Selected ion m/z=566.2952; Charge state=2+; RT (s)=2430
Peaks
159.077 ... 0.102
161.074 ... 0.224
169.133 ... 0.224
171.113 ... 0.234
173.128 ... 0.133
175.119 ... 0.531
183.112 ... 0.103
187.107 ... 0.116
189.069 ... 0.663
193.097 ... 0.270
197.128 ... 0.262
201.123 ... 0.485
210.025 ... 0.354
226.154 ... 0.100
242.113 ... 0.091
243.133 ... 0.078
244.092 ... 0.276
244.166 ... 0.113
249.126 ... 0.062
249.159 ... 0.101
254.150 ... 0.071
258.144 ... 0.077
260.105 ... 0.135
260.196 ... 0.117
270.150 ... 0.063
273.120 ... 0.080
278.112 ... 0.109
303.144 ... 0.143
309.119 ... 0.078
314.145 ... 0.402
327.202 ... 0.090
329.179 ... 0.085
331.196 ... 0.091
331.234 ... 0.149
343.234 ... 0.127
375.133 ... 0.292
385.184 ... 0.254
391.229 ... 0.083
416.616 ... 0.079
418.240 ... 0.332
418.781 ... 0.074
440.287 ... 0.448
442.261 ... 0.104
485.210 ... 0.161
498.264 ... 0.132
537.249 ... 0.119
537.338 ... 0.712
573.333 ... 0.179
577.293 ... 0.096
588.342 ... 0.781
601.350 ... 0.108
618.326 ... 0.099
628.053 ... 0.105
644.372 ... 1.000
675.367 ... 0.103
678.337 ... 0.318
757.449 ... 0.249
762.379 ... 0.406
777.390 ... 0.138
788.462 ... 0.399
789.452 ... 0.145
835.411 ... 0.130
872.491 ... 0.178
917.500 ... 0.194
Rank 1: MGADIANQALK
How sure: secure
Close rivals: none in contention
PTMs: none | Elemental formula: C47H82N14O16S | Precursor mass error: +0.4 ppm | Intensity explained: 31% | Backbone bonds with an ion: 7 of 10 | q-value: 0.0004
Assignments: a2 161.07; b2 189.07; int GAD 244.09; b3 260.11; y2 260.20; int ANQ 314.15; y3 331.23; b4 375.13; int ANQA 385.18; y4-NH3 442.26; y5 573.33; y6 644.37; y7 757.45; y8 872.49

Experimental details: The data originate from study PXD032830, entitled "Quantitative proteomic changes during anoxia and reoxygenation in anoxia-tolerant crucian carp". Sample conditions: organism: Carassius carassius. For digestion, trypsin was used. Mass spectrometer: Q Exactive.